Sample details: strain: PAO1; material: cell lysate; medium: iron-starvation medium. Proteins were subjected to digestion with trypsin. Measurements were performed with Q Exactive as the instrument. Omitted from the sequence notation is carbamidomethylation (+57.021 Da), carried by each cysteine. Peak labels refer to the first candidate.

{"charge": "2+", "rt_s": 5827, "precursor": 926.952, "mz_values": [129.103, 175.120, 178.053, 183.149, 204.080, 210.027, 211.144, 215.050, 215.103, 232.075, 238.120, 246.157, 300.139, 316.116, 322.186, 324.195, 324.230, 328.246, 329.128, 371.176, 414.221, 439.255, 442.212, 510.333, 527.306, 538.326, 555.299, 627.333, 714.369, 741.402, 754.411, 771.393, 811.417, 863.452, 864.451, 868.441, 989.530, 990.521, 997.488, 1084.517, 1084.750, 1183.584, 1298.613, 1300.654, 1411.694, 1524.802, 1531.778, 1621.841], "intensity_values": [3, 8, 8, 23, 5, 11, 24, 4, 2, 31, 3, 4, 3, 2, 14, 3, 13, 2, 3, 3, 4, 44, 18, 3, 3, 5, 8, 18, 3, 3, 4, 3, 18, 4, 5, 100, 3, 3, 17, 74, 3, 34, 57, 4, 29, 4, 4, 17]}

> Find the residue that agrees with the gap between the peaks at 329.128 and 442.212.
The distance between the peaks is 113.084, which fits the residue mass of leucine or isoleucine (L/I), 113.084.

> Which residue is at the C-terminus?
R = arginine.

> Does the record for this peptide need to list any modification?
None to report.

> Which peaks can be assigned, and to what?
{"y1": 175.120, "y2": 246.157, "y5": 627.333, "y6": 714.369, "y7": 771.393, "y8": 868.441, "y9": 997.488, "y10": 1084.517, "y11": 1183.584, "y12": 1298.613, "y13": 1411.694, "y14": 1524.802, "y15": 1621.841, "y15²⁺": 811.417, "b2": 232.075, "b3": 329.128, "b4": 442.212, "b5": 555.299, "a2": 204.080, "int(PL-CO)": 183.149, "int(PL)": 211.144, "int(DV)": 215.103, "int(PLL)": 324.230, "int(CPL)": 371.176, "int(PLLD)": 439.255, "int(PLLDV)": 538.326}

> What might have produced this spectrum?
ACPLLDVSEPGSPHFAR (very strong, 99%)

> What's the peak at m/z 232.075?
What appears at m/z 232.075 is b2, namely the first 2 residues (AC), charge 1+.